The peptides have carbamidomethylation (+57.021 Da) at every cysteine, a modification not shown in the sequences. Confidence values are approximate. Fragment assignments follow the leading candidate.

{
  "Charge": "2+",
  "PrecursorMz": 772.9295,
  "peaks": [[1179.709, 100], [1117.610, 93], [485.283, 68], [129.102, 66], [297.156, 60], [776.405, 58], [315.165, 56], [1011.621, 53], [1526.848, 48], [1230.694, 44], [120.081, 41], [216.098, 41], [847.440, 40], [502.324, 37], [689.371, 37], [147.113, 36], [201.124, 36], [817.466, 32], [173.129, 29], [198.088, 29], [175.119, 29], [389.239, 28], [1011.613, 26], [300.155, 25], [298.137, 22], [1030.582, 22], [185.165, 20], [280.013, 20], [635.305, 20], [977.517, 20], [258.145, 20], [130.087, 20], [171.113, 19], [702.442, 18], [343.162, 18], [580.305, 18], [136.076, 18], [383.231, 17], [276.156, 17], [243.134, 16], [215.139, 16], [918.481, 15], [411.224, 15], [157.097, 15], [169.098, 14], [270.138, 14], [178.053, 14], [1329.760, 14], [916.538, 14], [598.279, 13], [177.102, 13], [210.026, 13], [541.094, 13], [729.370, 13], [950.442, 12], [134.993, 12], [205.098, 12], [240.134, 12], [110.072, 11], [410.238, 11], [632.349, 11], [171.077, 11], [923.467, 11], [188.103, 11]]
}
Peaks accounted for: y1 at 147.113, y2 at 276.156, y3 at 389.239, y4 at 502.324, y6 at 702.442, y7 at 817.466, y8 at 916.538, y9 at 1030.582, y10 at 1117.610, y11 at 1230.694, y12 at 1329.760, b2 at 216.098, b3 at 315.165, y1-H2O at 129.102, y1-NH3 at 130.087, y2-H2O at 258.145, b2-H2O at 198.088, b3-H2O at 297.156, b3-NH3 at 298.137, b4-H2O at 410.238, b4-NH3 at 411.224, a2 at 188.103
Best hit: QSVISNVDSILLEK
Estimated confidence: very high
Elemental formula: C67H117N17O24
Intensity explained: 41%
Stretches of unproven order: Q1-S2, S9-I10

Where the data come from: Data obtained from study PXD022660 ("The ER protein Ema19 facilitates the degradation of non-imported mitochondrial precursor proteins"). Species listed for the study: Chlamydomonas reinhardtii and Saccharomyces cerevisiae. Digested with trypsin. The mass spectrometer was Q Exactive HF. Multiply charged fragments may be listed at their singly charged m/z, since the data were charge-deconvoluted.